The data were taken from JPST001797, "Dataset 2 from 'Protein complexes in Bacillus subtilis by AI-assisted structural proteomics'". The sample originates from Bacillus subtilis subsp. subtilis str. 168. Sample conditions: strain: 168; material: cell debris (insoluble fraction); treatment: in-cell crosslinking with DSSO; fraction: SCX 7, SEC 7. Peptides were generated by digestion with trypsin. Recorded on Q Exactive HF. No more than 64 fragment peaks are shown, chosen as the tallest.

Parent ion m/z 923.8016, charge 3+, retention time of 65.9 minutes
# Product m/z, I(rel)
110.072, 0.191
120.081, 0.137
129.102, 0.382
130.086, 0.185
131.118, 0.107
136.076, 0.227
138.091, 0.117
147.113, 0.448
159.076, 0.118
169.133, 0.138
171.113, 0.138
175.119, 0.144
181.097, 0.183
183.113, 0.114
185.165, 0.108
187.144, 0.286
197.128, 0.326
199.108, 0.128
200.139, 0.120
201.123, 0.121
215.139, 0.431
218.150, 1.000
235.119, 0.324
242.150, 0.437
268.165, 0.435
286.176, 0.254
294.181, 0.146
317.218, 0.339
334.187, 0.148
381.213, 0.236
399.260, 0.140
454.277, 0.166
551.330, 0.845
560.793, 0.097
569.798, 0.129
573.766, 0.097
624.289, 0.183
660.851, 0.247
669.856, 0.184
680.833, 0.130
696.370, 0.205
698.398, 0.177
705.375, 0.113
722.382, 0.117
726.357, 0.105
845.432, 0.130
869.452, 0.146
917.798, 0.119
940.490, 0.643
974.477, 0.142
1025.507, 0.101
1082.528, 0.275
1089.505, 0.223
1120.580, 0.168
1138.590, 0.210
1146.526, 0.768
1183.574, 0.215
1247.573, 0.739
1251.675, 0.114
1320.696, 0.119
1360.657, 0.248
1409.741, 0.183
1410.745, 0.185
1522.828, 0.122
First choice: LTALGEHFAPTLSALTGDEM(ox)FPHVAK [99%]
Modifications: oxidation on M20; Calculated monoisotopic mass: 2768.3844 Da; Error: -0.5 ppm; Matched intensity: 91%; Protein's organism: Bacillus subtilis; Order not shown by the fragments: L1-T2, G5-H7, P10-T11
Explained peaks: 110.072 immonium H, 120.081 immonium F, 129.102 y1-H2O, 130.086 y1-NH3, 147.113 y1, 159.076 internal SA, 171.113 internal LG, 181.097 internal PT-H2O, 187.144 a2, 197.128 b2-H2O, 199.108 internal PT, 200.139 y2-H2O, 201.123 y2-NH3, 215.139 b2, 218.150 y2, 235.119 internal PH, 242.150 internal ALG, 268.165 b3-H2O, 286.176 b3, 317.218 y3, 334.187 internal PHV, 399.260 b4, 454.277 y4, 551.330 y5, 560.793 b11-H2O++, 569.798 b11++, 573.766 y10++, 624.289 y11++, 660.851 b13-H2O++, 669.856 b13++, 680.833 y12++, 696.370 b14-H2O++, 698.398 y6, 705.375 b14++, 722.382 b7, 845.432 y7, 869.452 b8, 917.798 prec-H2O+++, 940.490 b9, 974.477 y8, 1025.507 y9-CH4SO, 1082.528 y10-CH4SO, 1089.505 y9, 1120.580 b11-H2O, 1138.590 b11, 1146.526 y10, 1183.574 y11-CH4SO, 1247.573 y11, 1251.675 b12, 1320.696 b13-H2O, 1360.657 y12, 1409.741 b14, 1410.745 b14 M+1, 1522.828 b15